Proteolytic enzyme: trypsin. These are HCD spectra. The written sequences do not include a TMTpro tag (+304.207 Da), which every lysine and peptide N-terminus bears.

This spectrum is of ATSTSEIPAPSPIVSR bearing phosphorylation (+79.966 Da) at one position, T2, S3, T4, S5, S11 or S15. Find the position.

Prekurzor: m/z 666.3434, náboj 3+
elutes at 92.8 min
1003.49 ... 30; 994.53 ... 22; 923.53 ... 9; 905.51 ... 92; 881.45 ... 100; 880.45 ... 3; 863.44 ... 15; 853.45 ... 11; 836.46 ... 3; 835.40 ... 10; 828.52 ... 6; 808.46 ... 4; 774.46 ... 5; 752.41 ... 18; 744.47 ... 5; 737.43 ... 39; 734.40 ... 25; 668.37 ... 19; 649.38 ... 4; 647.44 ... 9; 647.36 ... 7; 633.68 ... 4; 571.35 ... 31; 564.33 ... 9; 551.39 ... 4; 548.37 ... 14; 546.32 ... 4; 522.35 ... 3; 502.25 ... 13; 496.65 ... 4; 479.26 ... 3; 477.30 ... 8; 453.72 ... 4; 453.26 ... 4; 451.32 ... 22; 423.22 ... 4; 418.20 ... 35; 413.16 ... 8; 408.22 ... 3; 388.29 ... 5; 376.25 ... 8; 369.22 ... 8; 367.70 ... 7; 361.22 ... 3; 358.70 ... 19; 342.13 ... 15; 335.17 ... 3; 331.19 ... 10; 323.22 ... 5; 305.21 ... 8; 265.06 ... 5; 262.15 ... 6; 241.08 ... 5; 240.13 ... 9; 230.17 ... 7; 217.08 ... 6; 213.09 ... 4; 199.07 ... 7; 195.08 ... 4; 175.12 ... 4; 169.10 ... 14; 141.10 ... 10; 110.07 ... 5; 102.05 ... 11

The modification is assigned to S11: ATSTSEIPAPS(+79.97)PIVSR. The ion evidence from y2 at 262.15, y3 at 361.22 and y5 at 571.35 matches a modified S11 and not a modification on S15. A fit to y7^2+ at 418.20, b6 at 881.45 and y9 at 1003.49 is obtained with S11 and not with S5. The ion evidence from y7^2+ at 418.20, b6 at 881.45 and y9 at 1003.49 matches a modified S11 and not a modification on T4.

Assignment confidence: almost certain
What each peak is:
175.12	y1 +R
262.15	y2 +S
361.22	y3 +V
571.35	y5 +PI
835.40	y7 +PS(+79.97)
418.20	y7^2+
453.72	y8^2+ +A
1003.49	y9 +P
502.25	y9^2+
376.25	b1 +A
477.30	b2 +T
564.33	b3 +S
752.41	b5 +TS
881.45	b6 +E
994.53	b7 +I
737.43	y7-H3PO4
369.22	y7-H3PO4^2+
808.46	y8-H3PO4
905.51	y9-H3PO4
453.26	y9-H3PO4^2+
668.37	y13-H3PO4^2+
546.32	b3-H2O
647.36	b4-H2O
734.40	b5-H2O
863.44	b6-H2O
853.45	a6
633.68	parent-H3PO4^3+
141.10	PA-CO internal
169.10	PA internal
199.07	SE-H2O internal
217.08	SE internal
265.06	PS(+79.97) internal
102.05	Imm-E
305.21	intact tag